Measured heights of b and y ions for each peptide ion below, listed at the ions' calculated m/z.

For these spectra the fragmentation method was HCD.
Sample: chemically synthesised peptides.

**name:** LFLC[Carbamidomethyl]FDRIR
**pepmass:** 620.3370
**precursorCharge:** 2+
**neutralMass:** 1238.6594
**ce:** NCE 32
# ProductMz,I(rel),ion
175.119,64,y1
261.160,100,b2
280.169,1,y4 2+
288.203,20,y2
353.703,4,y5 2+
374.244,15,b3
433.719,13,y6 2+
444.304,79,y3
476.739,2,b7 2+
490.261,43,y7 2+
534.274,6,b4
559.331,5,y4
563.795,49,y8 2+
681.343,3,b5
706.399,8,y5
796.370,12,b6
866.430,14,y6
952.471,26,b7
979.514,11,y7
1065.555,14,b8
1126.583,2,y8
END

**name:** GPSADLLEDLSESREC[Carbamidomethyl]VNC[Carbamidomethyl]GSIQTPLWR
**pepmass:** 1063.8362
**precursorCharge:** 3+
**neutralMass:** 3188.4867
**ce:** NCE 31
# ProductMz,I(rel),ion
155.081,34,b2
175.119,30,y1
242.114,45,b3
313.151,20,b4
428.178,48,b5
541.262,39,b6
571.335,43,y4
609.308,8,y10 2+
654.346,29,b7
672.383,29,y5
783.388,20,b8
800.441,28,y6
898.415,12,b9
913.525,19,y7
929.928,10,b17 2+
981.967,35,y16 2+
1046.489,33,y17 2+
1057.579,18,y9
1090.005,57,y18 2+
1146.547,49,y19 2+
1195.534,14,b22 2+
1204.060,38,y20 2+
1217.609,17,y10
1259.563,16,b23 2+
1268.581,100,y21 2+
1325.123,70,y22 2+
1331.652,21,y11
1381.665,21,y23 2+
1439.179,23,y24 2+
1518.214,14,y26 2+
END

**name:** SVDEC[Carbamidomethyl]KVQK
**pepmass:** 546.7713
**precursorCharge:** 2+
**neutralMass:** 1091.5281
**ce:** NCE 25
# ProductMz,I(rel),ion
147.113,26,y1
187.108,51,b2
275.171,10,y2
302.135,18,b3
331.686,1,y5 2+
374.240,8,y3
396.208,6,y6 2+
431.177,5,b4
453.721,89,y7 2+
473.719,2,b8 2+
502.335,6,y4
503.255,13,y8 2+
591.208,2,b5
662.365,18,y5
719.303,4,b6
791.408,18,y6
818.371,13,b7
906.435,100,y7
946.430,16,b8
END

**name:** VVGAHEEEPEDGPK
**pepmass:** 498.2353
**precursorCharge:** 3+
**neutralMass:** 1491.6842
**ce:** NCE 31
# ProductMz,I(rel),ion
147.113,3,y1
199.144,15,b2
244.166,3,y2
256.166,1,b3
297.156,1,b6 2+
301.187,22,y3
321.658,5,y6 2+
416.214,5,y4
426.198,1,b8 2+
474.725,1,b9 2+
545.257,2,y5
583.752,37,y10 2+
593.304,1,b6
619.270,4,y11 2+
625.270,1,b12 2+
642.309,17,y6
647.781,100,y12 2+
697.315,55,y13 2+
771.352,5,y7
851.389,2,b8
900.395,9,y8
1029.437,12,y9
1166.496,1,y10
END

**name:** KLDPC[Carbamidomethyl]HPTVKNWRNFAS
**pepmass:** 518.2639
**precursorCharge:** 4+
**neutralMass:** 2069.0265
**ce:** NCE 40
# ProductMz,I(rel),ion
106.050,100,y1
177.087,15,y2
242.186,10,b2
350.180,4,b9 3+
357.213,60,b3
376.181,11,b6 2+
454.266,7,b4
475.232,7,b8 2+
511.762,5,y8 2+
524.766,3,b9 2+
561.296,3,y9 2+
571.947,6,y14 3+
582.967,8,b14 3+
611.820,5,y10 2+
614.297,29,b5
660.346,27,y11 2+
728.876,4,y12 2+
751.356,30,b6
780.379,23,y6
848.408,6,b7
857.418,8,y14 2+
894.422,34,y7
1022.517,14,y8
1121.585,7,y9
1222.633,5,y10
1319.686,9,y11
END

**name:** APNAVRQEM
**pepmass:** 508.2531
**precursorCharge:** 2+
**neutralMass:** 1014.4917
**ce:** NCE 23
# ProductMz,I(rel),ion
150.058,8,y1
169.097,14,b2
279.101,4,y2
283.140,7,b3
354.177,8,b4
424.208,5,y7 2+
433.728,30,b8 2+
453.246,6,b5
472.735,100,y8 2+
563.261,17,y4
662.329,24,y5
733.366,14,y6
737.405,4,b7
847.409,38,y7
END

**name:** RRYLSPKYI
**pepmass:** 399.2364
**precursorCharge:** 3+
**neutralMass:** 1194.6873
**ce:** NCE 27
# ProductMz,I(rel),ion
132.102,14,y1
295.165,10,y2
338.698,10,b5 2+
387.224,2,b6 2+
451.272,100,b7 2+
520.313,1,y4
532.804,18,b8 2+
END

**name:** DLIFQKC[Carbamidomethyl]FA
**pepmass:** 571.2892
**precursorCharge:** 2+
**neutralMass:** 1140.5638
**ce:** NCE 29
# ProductMz,I(rel),ion
229.118,100,b2
237.123,15,y2
342.202,29,b3
397.154,14,y3
400.692,6,y6 2+
453.231,6,b7 2+
457.234,8,y7 2+
489.271,3,b4
525.249,55,y4
617.329,3,b5
653.308,37,y5
745.424,5,b6
800.376,95,y6
905.455,32,b7
913.460,32,y7
END